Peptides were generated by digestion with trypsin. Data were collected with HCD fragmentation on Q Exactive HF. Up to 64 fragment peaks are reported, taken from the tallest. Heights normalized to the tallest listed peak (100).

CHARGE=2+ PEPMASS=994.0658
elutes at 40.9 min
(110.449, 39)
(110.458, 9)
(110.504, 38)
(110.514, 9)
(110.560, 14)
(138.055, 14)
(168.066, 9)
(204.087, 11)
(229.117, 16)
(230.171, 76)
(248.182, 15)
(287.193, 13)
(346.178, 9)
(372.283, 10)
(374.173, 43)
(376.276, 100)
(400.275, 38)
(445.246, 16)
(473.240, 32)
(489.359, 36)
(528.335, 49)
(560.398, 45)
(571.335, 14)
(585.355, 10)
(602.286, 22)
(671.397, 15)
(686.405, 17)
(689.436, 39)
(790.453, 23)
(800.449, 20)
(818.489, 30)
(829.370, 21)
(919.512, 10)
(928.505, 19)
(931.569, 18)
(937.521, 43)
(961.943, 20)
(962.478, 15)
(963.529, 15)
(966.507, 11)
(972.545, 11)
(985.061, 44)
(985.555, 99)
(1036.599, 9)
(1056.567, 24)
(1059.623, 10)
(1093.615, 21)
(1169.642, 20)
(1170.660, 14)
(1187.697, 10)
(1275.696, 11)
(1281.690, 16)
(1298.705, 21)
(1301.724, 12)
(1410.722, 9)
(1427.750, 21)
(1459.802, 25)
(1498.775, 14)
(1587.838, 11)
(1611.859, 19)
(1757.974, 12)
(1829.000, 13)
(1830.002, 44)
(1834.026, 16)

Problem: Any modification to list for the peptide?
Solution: Modified: yes (a TMT 6/10/11-plex tag on the N-terminus and a TMT 6/10/11-plex tag on K14).

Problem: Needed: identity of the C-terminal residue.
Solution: Lysine (K).

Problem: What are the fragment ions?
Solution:
376.276,y1 +K(tmt)
489.359,y2 +L
560.398,y3 +A
689.436,y4 +E
818.489,y5 +E
931.569,y6 +L
1059.623,y7 +Q
1187.697,y8 +Q
1301.724,y9 +N
1459.802,y11 +GT
1587.838,y12 +Q
287.193,b1 +(tmt)-G
400.275,b2 +L
528.335,b3 +Q
585.355,b4 +G
686.405,b5 +T
800.449,b6 +N
928.505,b7 +Q
1056.567,b8 +Q
1169.642,b9 +L
1298.705,b10 +E
1427.750,b11 +E
1498.775,b12 +A
1611.859,b13 +L
1170.660,y8-NH3
1410.722,b11-NH3
372.283,a2
985.061,precursor-H2O^2+
985.555,precursor-NH3^2+
230.171,intact tag

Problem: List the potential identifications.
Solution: (tmt)-GLQGTNQQLEEALK(tmt), probability 99%

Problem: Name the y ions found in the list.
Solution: y1, y2, y3, y4, y5, y6, y7, y8, y9, y11 and y12.

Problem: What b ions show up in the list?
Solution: b1, b2, b3, b4, b5, b6, b7, b8, b9, b10, b11, b12 and b13.